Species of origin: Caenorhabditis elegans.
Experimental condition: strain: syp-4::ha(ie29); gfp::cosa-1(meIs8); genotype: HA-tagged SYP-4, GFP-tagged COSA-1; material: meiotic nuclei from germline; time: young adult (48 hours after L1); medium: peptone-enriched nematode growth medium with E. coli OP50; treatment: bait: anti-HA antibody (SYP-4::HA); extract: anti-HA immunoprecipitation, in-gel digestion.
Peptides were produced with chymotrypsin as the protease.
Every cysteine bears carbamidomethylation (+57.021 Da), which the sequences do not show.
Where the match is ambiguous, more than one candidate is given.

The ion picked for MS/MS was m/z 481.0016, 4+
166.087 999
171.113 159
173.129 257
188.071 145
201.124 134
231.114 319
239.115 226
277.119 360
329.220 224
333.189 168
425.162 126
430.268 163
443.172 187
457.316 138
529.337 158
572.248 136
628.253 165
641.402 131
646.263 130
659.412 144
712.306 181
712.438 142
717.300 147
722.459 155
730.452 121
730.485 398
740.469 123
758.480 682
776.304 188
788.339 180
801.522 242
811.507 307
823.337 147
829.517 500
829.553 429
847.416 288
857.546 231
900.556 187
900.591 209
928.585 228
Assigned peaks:
166.087: y1 +F
329.220: b3 +KTV
457.316: b4 +K
659.412: b6 +TT
758.480: b7 +V
857.546: b8 +V
928.585: b9 +A
277.119: y2-17
572.248: y5-17
776.304: y7-17
641.402: b6-18
740.469: b7-18
730.485: a7
829.553: a8
900.591: a9
430.268: int. TVKT
443.172: int. GM(+15.99)HT
Sequence: KTVKTTVVAAEGM(+15.99)HTGQF (fairly confident)
Modifications: oxidation on M13
Monoisotopic mass: 1919.9775 Da
Mass error: -0.1 ppm
Bonds covered: 7 of 17
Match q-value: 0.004
From protein: Large ribosomal subunit protein uL2 (rpl-8, Q9XVF7)
Residues: 70-87
Order not fixed by the main ion series: K1-V3, A10-Q17